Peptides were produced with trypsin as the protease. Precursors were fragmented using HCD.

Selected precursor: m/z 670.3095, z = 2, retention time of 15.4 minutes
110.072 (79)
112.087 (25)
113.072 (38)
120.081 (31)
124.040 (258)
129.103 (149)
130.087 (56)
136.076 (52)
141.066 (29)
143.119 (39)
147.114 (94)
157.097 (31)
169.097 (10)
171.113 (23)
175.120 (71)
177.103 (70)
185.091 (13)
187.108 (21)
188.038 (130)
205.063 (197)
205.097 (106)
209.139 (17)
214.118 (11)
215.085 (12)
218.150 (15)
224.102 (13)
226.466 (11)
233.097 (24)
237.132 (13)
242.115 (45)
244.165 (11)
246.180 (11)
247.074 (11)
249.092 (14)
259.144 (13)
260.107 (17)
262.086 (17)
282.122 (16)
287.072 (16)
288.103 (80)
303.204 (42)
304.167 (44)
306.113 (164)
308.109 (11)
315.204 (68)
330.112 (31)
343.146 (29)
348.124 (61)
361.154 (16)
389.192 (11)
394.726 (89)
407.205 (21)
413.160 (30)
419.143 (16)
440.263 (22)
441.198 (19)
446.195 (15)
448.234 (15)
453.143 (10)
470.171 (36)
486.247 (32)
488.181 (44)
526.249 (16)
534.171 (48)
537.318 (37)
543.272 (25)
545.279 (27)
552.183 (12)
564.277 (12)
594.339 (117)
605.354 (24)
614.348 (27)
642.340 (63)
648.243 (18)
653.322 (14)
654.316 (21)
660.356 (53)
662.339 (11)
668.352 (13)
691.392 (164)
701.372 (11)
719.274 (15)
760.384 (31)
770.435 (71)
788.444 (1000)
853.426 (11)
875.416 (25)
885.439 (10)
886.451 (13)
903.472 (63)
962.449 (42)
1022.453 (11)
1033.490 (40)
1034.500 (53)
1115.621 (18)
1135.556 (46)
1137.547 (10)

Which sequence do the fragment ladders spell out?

The precursor ion at m/z 670.3095 carries charge 2+, so its neutral mass is 1338.604 Da.

y ions: C-terminus first, starting mass water plus a proton (19.018):
y1 147.114: +128.096 = K
y2 246.180: +99.066 = V
y3 303.204: +57.024 = G
y4 440.263: +137.059 = H
y5 537.318: +97.055 = P
y6 594.339: +57.021 = G
y7 691.392: +97.053 = P
y8 788.444: +97.052 = P
y9 903.472: +115.028 = D
y11 1135.556: +232.084 = tentatively M + T, order unknown
Spacing between the final y ion and MH+: 204.06 = tentatively C + T, or G + M(+15.99), order unknown

We read the b series from the N-terminus, starting from a proton (1.007):
b2 205.063: +204.056 = tentatively C + T, or G + M(+15.99), order unknown
b3 306.113: +101.050 = T
b5 552.183: +246.070 = tentatively D + M, order unknown

Given the precursor mass, the b ion at 306.113 and the y ion at 903.472 break bonds that are 131.03 apart: M

Sequence with mass gaps: <204.056>TMDPPGPHGVK.

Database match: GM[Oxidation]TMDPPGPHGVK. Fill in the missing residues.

The gap of 204.056 is GM[Oxidation], calculated 204.057.
The peptide's calculated mass is 1338.606 Da.

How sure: 99%
Peak labels: 147.114 [y1] | 246.180 [y2] | 303.204 [y3] | 440.263 [y4] | 537.318 [y5] | 594.339 [y6] | 691.392 [y7] | 788.444 [y8] | 394.726 [y8^2+] | 903.472 [y9] | 1135.556 [y11] | 205.063 [b2] | 306.113 [b3] | 552.183 [b5] | 129.103 [y1-18] | 130.087 [y1-17] | 886.451 [y9-17] | 141.066 [b2-64] | 242.115 [b3-64] | 288.103 [b3-18] | 419.143 [b4-18] | 488.181 [b5-64] | 534.171 [b5-18] | 157.097 [int. GV] | 215.085 [int. TM-18] | 233.097 [int. TM] | 247.074 [int. MD] | 249.092 [int. M[Oxidation]T] | 330.112 [int. TMD-18] | 348.124 [int. TMD] | 389.192 [int. PGPH] | 486.247 [int. PPGPH] | 543.272 [int. PPGPHG] | 110.072 [Imm-H]